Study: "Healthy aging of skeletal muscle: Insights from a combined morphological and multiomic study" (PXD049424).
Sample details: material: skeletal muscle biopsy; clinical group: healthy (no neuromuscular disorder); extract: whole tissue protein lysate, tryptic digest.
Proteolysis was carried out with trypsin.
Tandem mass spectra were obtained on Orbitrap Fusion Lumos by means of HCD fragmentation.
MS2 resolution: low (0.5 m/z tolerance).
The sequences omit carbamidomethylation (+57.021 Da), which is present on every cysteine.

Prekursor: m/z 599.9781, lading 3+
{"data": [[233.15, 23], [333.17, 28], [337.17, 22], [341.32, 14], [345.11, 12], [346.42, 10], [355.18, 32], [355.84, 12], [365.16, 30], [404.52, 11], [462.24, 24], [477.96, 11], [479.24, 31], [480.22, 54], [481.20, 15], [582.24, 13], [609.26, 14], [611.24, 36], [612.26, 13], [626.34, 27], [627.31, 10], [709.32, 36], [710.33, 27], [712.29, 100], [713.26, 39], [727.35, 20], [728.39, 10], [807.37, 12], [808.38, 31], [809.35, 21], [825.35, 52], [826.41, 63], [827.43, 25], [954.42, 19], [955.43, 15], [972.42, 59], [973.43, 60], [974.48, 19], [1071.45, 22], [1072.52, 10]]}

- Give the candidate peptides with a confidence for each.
  PGPINFTVFLTMFGEK (confident)

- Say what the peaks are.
  m/z 333.17: y3 +GEK
m/z 480.22: y4 +F
m/z 611.24: y5 +M
m/z 712.29: y6 +T
m/z 825.35: y7 +L
m/z 972.42: y8 +F
m/z 1071.45: y9 +V
m/z 365.16: b4
m/z 479.24: b5 +N
m/z 626.34: b6 +F
m/z 727.35: b7 +T
m/z 973.43: b9 +VF
m/z 807.37: y7-H2O
m/z 954.42: y8-H2O
m/z 609.26: b6-NH3
m/z 709.32: b7-H2O
m/z 337.17: a4
m/z 462.24: b5-NH3 or y4-H2O
m/z 808.38: y7-NH3 or b8-H2O
m/z 826.41: b8 or b15++
m/z 481.20: y4 isotope
m/z 612.26: y5 isotope
m/z 627.31: b6 isotope
m/z 713.26: y6 isotope
m/z 728.39: b7 isotope
m/z 955.43: y8-H2O isotope
m/z 974.48: b9 isotope
m/z 1072.52: y9 isotope